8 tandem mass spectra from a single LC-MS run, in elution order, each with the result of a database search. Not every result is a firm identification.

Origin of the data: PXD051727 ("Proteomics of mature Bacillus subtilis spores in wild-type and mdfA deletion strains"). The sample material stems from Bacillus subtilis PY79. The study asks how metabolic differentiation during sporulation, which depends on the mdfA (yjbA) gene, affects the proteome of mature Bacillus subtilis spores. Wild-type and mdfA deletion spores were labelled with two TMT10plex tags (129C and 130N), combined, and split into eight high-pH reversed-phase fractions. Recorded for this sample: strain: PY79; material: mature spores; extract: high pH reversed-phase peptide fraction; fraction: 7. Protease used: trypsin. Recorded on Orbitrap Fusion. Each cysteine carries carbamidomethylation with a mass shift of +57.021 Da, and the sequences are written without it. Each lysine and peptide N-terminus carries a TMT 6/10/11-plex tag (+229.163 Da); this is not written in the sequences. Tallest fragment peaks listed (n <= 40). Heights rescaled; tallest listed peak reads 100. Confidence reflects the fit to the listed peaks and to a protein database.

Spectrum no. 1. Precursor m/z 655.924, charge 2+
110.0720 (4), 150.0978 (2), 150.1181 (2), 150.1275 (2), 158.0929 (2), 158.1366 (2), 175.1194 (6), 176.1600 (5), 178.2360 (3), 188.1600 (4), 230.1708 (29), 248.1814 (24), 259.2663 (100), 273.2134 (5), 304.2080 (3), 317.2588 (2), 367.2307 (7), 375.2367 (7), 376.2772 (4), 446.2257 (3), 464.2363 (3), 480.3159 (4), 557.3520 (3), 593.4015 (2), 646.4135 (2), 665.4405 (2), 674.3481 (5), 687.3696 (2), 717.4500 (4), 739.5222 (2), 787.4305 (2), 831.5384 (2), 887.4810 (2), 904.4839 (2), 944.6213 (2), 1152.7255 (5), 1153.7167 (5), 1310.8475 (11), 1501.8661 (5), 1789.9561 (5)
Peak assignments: whole tag (230.1708), b1 (367.2307), imm(H) (110.0720), y1 (376.2772), y5 (717.4500), b2 (480.3159), b3 (593.4015), y4 (646.4135)
Sequences that fit:
1. HLLAAQAK at M+1, 0.80

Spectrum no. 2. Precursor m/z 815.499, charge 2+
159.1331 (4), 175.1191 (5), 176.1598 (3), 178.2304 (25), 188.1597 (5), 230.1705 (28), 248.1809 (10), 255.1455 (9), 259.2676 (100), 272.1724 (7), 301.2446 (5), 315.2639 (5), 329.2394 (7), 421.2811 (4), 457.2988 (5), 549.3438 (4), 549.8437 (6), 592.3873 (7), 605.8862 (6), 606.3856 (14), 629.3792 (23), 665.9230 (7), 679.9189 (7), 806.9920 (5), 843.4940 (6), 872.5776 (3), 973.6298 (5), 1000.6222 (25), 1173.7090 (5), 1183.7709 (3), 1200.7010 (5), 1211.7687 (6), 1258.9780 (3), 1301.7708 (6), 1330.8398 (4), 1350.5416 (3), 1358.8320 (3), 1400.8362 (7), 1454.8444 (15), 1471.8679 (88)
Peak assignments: whole tag (230.1705), b5 (1000.6222), y5 (629.3792), b7^2+ isotope (606.3856), y2-NH3 (255.1455), b1 (329.2394), y2 (272.1724), b6^2+ isotope (549.8437), b7^2+ (605.8862), a1 (301.2446), y1 (175.1191), b2 (457.2988), b6^2+ (549.3438)
Sequences that fit:
1. VQKGEPLFPR at M+1, 0.99

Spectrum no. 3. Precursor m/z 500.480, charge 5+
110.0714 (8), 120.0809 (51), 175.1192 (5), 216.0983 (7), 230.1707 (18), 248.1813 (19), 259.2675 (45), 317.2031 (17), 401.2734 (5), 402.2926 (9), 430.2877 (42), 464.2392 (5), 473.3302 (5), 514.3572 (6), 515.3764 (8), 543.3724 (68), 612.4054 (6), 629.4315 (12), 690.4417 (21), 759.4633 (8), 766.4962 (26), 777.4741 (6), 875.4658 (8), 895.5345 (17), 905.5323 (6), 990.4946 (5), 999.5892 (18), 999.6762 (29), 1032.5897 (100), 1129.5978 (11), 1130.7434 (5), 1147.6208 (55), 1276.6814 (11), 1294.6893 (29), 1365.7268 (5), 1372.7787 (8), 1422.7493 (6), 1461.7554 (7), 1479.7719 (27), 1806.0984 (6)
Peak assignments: y6 (1032.5897), b3 (543.3724), y7 (1147.6208), imm(F) (120.0809), b2 (430.2877), y8 (1294.6893), y11 (1479.7719), y4 (766.4962), b4 (690.4417), whole tag (230.1707), y5 (895.5345), b1 (317.2031), y3 (629.4315), y8-H2O (1276.6814), a2 (402.2926), b5-H2O (759.4633), a3 (515.3764), imm(H) (110.0714), y11-H2O (1461.7554), internal-SQ (216.0983), b6 (905.5323), y10 (1422.7493), b5 (777.4741), y3-NH3 (612.4054), y9 (1365.7268), y1 (175.1192)
Sequences that fit:
1. SLLFSQLGGAFN(+0.98)HEHPKR at M+1, 0.90

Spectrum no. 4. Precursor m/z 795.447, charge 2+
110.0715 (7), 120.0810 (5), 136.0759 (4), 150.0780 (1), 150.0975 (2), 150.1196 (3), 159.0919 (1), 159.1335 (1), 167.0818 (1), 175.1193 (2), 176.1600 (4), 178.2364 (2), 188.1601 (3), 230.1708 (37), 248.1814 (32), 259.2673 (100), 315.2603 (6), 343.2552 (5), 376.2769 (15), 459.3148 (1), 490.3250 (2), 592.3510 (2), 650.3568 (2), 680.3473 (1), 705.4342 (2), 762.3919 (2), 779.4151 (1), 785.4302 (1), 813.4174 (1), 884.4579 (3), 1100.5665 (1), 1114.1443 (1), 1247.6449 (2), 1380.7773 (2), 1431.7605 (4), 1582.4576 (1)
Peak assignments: whole tag (230.1708), y1 (376.2769), a1 (315.2603), imm(F) (120.0810), b1 (343.2552), imm(Y) (136.0759), b5 (884.4579), y4 (705.4342), b3 (650.3568), y3 (592.3510), b2 (490.3250), b4 (813.4174)
Sequences that fit:
1. IFCYALTDK at M+1, 0.99

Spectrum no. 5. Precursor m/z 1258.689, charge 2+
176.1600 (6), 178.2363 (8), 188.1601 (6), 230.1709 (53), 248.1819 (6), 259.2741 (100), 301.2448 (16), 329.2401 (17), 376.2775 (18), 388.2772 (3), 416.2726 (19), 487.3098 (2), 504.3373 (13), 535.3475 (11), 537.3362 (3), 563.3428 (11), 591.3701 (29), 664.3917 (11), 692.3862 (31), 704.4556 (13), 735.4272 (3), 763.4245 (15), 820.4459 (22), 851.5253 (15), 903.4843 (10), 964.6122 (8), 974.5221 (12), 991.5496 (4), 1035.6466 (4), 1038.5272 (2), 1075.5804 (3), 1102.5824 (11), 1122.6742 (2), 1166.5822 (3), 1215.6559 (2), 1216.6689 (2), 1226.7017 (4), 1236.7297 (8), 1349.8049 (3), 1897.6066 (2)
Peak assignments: whole tag (230.1709), b4 (692.3862), y3 (591.3701), b6 (820.4459), b2 (416.2726), y1 (376.2775), b1 (329.2401), a1 (301.2448), b5 (763.4245), y5 (851.5253), y2 (504.3373), y4 (704.4556), b8-CH4SO (974.5221), a4 (664.3917), b3 (563.3428), b9-CH4SO (1102.5824), a3 (535.3475), b7-CH4SO (903.4843), y10 (1236.7297), y6 (964.6122), y7 (1035.6466), a2 (388.2772), a5 (735.4272), b9 (1166.5822), y11 (1349.8049), y8 (1122.6742), b8 (1038.5272), y2-NH3 (487.3098)
Sequences that fit:
1. VSFEAGM(+15.99)AQLGGSALFLSQK at M+1, 0.99

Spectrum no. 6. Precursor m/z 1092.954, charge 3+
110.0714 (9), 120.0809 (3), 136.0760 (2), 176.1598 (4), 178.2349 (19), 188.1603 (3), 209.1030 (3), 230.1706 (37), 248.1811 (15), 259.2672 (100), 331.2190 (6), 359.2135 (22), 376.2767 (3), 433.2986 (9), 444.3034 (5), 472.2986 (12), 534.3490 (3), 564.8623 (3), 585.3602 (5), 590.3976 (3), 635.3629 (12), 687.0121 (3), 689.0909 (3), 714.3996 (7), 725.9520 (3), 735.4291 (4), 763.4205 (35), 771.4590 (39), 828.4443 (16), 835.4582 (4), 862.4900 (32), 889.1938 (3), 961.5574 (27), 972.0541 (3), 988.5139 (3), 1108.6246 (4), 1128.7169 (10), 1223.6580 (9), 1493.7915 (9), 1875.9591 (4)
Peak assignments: y6-CH4SO (771.4590), whole tag (230.1706), b4 (763.4205), b5 (862.4900), b6 (961.5574), b1 (359.2135), b2 (472.2986), b3 (635.3629), y7-CH4SO (1128.7169), b11 (1493.7915), b8 (1223.6580), y2 (433.2986), imm(H) (110.0714), a1 (331.2190), a2 (444.3034), a4 (735.4291), b7 (1108.6246), y6 (835.4582), y1 (376.2767), y3 (534.3490), imm(F) (120.0809), internal-AH (209.1030), imm(Y) (136.0760)
Sequences that fit:
1. EIYQVVFDAQALGVAHIKPGM(+15.99)TGK at M+1, 0.70
2. EIYQVVFDAQALGVAHIKP(+15.99)GMTGK at M+1, 0.30
These differ only in where the modification sits.

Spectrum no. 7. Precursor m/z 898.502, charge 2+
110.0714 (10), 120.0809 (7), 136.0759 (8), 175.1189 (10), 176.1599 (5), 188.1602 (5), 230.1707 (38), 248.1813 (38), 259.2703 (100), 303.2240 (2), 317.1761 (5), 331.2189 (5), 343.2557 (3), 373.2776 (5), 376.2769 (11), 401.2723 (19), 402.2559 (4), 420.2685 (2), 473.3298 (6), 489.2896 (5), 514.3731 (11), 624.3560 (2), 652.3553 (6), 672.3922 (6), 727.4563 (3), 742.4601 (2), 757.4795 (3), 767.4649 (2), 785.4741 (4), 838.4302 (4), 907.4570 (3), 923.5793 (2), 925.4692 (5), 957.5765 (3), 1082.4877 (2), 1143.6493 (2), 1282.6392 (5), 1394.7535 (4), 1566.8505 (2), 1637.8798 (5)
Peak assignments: whole tag (230.1707), y4 (514.3731), y1 (175.1189), imm(Y) (136.0759), b4 (652.3553), b3 (489.2896), b6 (925.4692), b1 (331.2189), b2 (402.2559), b5 (838.4302), b6-H2O (907.4570), y8 (957.5765), y9 (1143.6493), a1 (303.2240), a4 (624.3560)
Sequences that fit:
1. TASYWSLQDILLR at M+1, 0.99

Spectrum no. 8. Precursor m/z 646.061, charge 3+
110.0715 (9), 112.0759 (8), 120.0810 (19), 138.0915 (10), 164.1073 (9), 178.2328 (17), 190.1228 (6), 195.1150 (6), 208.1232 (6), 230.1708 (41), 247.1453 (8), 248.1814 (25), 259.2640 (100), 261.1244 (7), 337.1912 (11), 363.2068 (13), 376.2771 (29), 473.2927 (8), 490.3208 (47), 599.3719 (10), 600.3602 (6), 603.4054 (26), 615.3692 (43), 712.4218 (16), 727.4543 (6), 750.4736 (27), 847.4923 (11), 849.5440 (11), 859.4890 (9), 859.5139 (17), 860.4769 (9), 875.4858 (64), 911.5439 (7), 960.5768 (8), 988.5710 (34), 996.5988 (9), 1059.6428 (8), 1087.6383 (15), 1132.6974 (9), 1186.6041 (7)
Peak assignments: b6 (875.4858), y2 (490.3208), whole tag (230.1708), b7 (988.5710), y1 (376.2771), y4 (750.4736), y3 (603.4054), imm(F) (120.0810), b5 (712.4218), b8 (1087.6383), a6 (847.4923), y5 (849.5440), b4 (599.3719), a8 (1059.6428), a7 (960.5768), internal-VF (247.1453), y2-NH3 (473.2927)
Sequences that fit:
1. NVGVP(+15.99)YIVVFLNK, 0.35